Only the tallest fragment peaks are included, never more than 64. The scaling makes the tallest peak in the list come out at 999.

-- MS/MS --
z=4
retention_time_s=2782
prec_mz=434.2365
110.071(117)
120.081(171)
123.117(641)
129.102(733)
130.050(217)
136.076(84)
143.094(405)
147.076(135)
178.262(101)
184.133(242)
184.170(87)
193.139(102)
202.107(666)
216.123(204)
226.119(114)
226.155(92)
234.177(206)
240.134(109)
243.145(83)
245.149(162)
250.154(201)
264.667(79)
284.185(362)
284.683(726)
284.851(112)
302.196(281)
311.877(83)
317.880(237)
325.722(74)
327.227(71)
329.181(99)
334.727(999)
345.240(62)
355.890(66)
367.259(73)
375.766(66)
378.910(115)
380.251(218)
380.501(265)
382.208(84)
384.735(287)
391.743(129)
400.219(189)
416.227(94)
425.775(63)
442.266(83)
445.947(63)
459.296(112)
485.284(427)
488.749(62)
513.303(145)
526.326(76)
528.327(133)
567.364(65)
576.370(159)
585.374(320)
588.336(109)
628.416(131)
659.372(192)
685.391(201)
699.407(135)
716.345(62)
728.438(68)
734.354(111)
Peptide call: KNPKFMETVAEKALQ
Probability: 90%
Lower-ranked matches: nothing close
PTMs: none
Formula: C77H128N20O23S
Explained intensity: 10%
Cleavages seen: 6 of 14
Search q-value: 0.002
Order not shown by the fragments: K1-N2, P3-T8, K12-L14
Identified fragments: 130.05 [y1-NH3+]; 659.37 [y6+]; 120.08 [immonium F]; 147.08 [y1+]; 226.12 [b2-NH3+]; 459.30 [y4+]; 588.34 [y5+]; 442.27 [y4-NH3+]; 243.15 [b2+]; 488.75 [b8++]

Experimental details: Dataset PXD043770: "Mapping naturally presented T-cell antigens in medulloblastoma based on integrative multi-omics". Sample source (organism): Homo sapiens. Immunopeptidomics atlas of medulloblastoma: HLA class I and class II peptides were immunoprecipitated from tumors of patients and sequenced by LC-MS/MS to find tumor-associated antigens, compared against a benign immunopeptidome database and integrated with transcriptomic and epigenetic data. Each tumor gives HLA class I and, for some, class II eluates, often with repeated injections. The sample: material: brain tumor tissue; clinical group: medulloblastoma; extract: HLA class II immunoprecipitation (Tü39 and L243). Was there a digestion step? No, the peptides were measured without protease treatment. Instrument: Orbitrap Fusion Lumos; fragmentation: HCD.